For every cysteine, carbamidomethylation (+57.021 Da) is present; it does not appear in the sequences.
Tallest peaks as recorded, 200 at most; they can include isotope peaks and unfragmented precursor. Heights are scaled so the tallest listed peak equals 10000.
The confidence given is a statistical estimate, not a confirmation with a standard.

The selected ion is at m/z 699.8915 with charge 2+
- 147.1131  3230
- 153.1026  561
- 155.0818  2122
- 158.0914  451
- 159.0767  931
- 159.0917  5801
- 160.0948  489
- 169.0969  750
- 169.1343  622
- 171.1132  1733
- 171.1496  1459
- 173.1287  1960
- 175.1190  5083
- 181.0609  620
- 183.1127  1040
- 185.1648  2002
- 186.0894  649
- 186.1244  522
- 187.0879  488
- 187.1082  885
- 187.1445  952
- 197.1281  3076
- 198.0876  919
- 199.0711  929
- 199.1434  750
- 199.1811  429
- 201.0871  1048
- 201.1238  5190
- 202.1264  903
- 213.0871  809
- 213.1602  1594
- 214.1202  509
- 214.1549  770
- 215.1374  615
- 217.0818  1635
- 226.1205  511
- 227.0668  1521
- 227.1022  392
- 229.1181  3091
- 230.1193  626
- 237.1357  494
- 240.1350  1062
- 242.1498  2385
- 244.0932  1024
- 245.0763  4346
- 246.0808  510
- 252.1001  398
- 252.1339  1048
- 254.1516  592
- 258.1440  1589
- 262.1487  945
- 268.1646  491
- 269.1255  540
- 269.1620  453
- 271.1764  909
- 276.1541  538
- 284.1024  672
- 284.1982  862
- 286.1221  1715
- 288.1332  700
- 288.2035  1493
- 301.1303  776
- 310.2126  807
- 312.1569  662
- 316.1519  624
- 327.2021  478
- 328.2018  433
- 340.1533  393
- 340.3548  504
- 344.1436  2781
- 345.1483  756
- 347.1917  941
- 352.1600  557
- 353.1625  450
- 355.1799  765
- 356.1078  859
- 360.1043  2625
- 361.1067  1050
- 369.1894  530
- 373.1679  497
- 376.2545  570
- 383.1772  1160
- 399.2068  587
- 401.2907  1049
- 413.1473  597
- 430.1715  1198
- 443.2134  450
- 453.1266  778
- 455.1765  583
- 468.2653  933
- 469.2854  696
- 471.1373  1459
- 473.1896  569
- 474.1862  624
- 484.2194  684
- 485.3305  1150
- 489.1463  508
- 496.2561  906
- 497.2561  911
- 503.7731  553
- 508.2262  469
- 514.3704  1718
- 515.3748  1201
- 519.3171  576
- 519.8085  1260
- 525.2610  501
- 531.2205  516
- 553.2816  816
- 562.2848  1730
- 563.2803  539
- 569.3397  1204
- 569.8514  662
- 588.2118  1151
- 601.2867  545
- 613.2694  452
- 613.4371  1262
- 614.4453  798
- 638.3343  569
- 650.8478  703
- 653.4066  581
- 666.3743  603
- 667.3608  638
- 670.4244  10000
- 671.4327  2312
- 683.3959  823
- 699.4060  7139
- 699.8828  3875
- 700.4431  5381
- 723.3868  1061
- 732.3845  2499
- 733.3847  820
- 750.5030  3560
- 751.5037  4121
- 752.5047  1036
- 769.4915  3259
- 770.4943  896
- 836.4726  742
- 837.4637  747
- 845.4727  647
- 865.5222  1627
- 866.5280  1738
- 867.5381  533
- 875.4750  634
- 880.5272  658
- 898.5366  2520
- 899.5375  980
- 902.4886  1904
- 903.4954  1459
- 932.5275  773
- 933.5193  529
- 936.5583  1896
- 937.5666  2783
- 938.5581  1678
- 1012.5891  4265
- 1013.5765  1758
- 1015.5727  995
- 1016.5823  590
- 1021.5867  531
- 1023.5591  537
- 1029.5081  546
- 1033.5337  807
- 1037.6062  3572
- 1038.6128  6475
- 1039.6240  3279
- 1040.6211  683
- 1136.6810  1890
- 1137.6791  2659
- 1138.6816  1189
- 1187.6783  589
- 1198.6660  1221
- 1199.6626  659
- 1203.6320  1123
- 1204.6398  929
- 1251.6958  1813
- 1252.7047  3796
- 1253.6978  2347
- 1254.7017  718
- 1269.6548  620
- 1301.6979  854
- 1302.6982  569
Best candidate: VTWNEVPVLVSR [99%]
Modifications: none; Precursor mass error: +1.2 ppm; Matched intensity: 22%; Cleavages seen: 7 of 11; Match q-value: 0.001; Organism: Cupriavidus metallidurans; Neutral mass: 1397.768 Da; Order taken from the database: V1-T2, P7-V10
Peak labels: 158.09 [y1-NH3]; 159.09 [imm W]; 160.09 [imm W 13C]; 173.13 [a2]; 175.12 [y1]; 183.11 [b2-H2O]; 201.12 [b2]; 202.13 [b2 13C]; 262.15 [y2]; 310.21 [internal PVL]; 327.20 [y6-NH3++]; 369.19 [b3-H2O]; 430.17 [internal WNE]; 484.22 [b4-NH3]; 531.22 [internal TWNE]; 613.27 [b5-NH3]; 653.41 [y6-NH3]; 670.42 [y6]; 671.43 [y6 13C]; 769.49 [y7]; 770.49 [y7 13C]; 880.53 [y8-H2O]; 898.54 [y8]; 899.54 [y8 13C]; 1012.59 [y9]; 1198.67 [y10]; 1199.66 [y10 13C]
Likely also present: AAVEDEDLDVTADHVLILR/3 at m/z 698.70, with 242.15 [b3]; 288.20 [y2]; 401.29 [y3]; 514.37 [y4]; 613.44 [y5]; 750.50 [y6]; 865.52 [y7]; 936.56 [y8]; 1037.61 [y9]; 1136.68 [y10]

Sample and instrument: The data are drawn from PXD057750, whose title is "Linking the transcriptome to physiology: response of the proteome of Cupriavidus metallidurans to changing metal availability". Material from Cupriavidus metallidurans CH34 was analysed. Experimental condition: medium: Tris-buffered mineral salt medium with sodium gluconate. Cleaved with trypsin. Instrument: Orbitrap Exploris 480 (fragmentation by HCD).